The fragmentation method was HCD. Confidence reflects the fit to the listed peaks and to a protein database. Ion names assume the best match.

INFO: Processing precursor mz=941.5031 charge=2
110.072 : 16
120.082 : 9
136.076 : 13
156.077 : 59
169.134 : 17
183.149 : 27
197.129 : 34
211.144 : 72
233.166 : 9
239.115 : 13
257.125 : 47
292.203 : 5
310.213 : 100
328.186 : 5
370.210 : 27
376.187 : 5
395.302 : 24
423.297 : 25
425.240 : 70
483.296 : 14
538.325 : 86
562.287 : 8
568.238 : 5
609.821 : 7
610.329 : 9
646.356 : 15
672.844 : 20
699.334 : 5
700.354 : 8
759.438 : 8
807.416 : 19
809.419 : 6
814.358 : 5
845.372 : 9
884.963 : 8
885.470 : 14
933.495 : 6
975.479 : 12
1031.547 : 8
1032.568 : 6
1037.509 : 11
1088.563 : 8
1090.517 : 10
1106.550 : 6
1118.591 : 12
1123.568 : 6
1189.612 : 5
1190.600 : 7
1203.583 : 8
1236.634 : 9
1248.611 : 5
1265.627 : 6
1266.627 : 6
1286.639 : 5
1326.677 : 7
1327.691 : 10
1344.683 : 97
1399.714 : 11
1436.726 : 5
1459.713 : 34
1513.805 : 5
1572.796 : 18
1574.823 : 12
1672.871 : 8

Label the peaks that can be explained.
immonium H (110.072), immonium Y (136.076), y1 (156.077), int PV-CO (169.134), a2 (183.149), int PV (197.129), b2 (211.144), y2-H2O (239.115), y2 (257.125), b3-H2O (292.203), b3 (310.213), int VID (328.186), y3 (370.210), a4 (395.302), b4 (423.297), int PVID (425.240), y4 (483.296), b5 (538.325), y5 (646.356), y12++ (672.844), y6 (759.438), y16++ (884.963), y16++ isotope (885.470), y9 (1031.547), y10 (1118.591), b11 (1123.568), y12-H2O (1326.677), y12-H2O isotope (1327.691), y12 (1344.683), b13 (1399.714), y13 (1459.713), y14 (1572.796)

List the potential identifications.
1. LPVIDPESGNTLYILTH, 0.99